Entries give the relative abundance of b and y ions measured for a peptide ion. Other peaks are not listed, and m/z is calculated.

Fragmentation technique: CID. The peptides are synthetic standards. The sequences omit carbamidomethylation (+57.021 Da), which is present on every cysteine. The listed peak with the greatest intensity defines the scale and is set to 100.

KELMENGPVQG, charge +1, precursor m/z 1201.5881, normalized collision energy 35
1126.556;100% b10
1073.493;7% y10
998.498;61% b9
944.451;8% y9
899.429;3% b8
831.367;7% y8
802.376;19% b7
745.355;21% b6
700.326;9% y7
631.312;18% b5
571.283;9% y6
502.269;2% b4
457.241;5% y5
400.219;2% y4
371.229;1% b3

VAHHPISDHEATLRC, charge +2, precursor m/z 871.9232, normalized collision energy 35
1435.675;12% y12
1408.697;1% b13
1298.616;100% y11
1201.563;4% y10
1194.565;2% b11
1123.528;4% b10
1088.479;8% y9
1001.447;4% y8
994.485;1% b9
886.420;32% y7
857.426;16% b8
822.389;7% y14 2+
786.870;24% y13 2+
782.903;12% b14 2+
749.361;4% y6
742.399;3% b7
718.341;21% y12 2+
704.852;1% b13 2+
655.367;5% b6
649.812;3% y11 2+
648.310;1% b12 2+
620.318;7% y5
601.285;1% y10 2+
562.268;1% b10 2+
549.281;3% y4
544.743;1% y9 2+
501.227;1% y8 2+
448.234;3% y3
445.231;13% b4
335.150;1% y2
308.172;6% b3

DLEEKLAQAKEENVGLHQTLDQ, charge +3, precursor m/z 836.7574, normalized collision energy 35
1904.971;1% b17
1893.966;1% y17
1780.882;1% y16
1767.912;1% b16
1709.845;1% y15
1654.828;1% b15
1597.807;1% b14
1581.787;1% y14
1510.750;1% y13
1498.738;1% b13
1384.695;2% b12
1382.655;3% y12
1255.653;1% b11
1253.612;4% y11
1197.119;1% y21 2+
1181.598;100% b21 2+
1140.577;11% y20 2+
1126.610;5% b10
1124.569;83% y10
1124.084;83% b20 2+
1076.056;6% y19 2+
1067.542;19% b19 2+
1017.019;35% b18 2+
1011.534;18% y18 2+
1010.527;11% y9
998.515;10% b9
952.989;34% b17 2+
947.487;12% y17 2+
927.478;10% b8
911.458;26% y8
890.945;8% y16 2+
884.460;8% b16 2+
855.426;5% y15 2+
854.437;3% y7
799.420;21% b7
799.407;21% b14 2+
791.397;8% y14 2+
755.878;6% y13 2+
749.873;15% b13 2+
741.353;18% y6
728.383;9% b6
692.851;6% b12 2+
691.831;2% y12 2+
628.330;4% b11 2+
627.310;1% y11 2+
615.298;3% b5
604.294;5% y5
563.809;1% b10 2+
562.788;1% y10 2+
505.767;1% y9 2+
499.761;1% b9 2+
487.203;5% b4
476.235;3% y4
464.243;1% b8 2+
456.233;1% y8 2+
400.213;1% b7 2+
375.187;2% y3
371.180;1% y6 2+
358.161;3% b3
308.153;1% b5 2+
262.103;5% y2